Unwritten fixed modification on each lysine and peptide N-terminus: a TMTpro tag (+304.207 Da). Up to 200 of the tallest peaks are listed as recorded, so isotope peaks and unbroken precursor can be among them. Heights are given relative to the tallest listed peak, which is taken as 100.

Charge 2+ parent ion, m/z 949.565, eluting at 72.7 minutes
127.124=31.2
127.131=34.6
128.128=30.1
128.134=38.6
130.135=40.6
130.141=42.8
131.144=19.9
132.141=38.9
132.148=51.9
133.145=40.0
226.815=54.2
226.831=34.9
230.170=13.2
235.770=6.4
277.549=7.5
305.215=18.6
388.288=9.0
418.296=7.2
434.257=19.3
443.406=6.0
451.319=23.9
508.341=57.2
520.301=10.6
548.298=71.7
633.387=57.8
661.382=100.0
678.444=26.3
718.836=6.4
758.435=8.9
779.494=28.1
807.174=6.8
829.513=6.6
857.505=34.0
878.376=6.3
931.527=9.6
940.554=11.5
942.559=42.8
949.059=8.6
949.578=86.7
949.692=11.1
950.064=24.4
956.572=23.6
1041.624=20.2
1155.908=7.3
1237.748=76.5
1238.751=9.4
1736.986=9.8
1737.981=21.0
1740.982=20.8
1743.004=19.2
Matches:
  ENIPVVYTGIGK | near certain, 99%
Mods: only the fixed ones
Bond coverage: 10 of 11
Protein match: Putative MTA/SAH nucleosidase (Bd0846, Q6MPK6)
Position in protein: 18-29
Order taken from the database: G9-I10
Ions assigned: 127.124 [reporter]; 127.131 [reporter]; 128.128 [reporter]; 128.134 [reporter]; 130.135 [reporter]; 130.141 [reporter]; 131.144 [reporter]; 132.141 [reporter]; 132.148 [reporter]; 133.145 [reporter]; 305.215 [intact tag]; 434.257 [b1]; 451.319 [y1]; 508.341 [y2]; 520.301 [a2]; 548.298 [b2]; 633.387 [a3]; 661.382 [b3]; 678.444 [y4]; 758.435 [b4]; 779.494 [y5]; 829.513 [a5]; 857.505 [b5]; 940.554 [precursor-H2O 2+]; 942.559 [y6]; 956.572 [b6]; 1041.624 [y7]; 1237.748 [y9]; 1238.751 [y9 isotope]

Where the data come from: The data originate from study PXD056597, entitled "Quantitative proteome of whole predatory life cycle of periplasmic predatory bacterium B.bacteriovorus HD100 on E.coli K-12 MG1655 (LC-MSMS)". Material from Bdellovibrio bacteriovorus HD100 was analysed. Sample conditions: strain: HD100 and K-12 MG1655; material: cell pellet; genotype: wild type; medium: Ca/HEPES buffer. Cleaved with trypsin. Measurements were performed with Orbitrap Fusion Lumos as the instrument.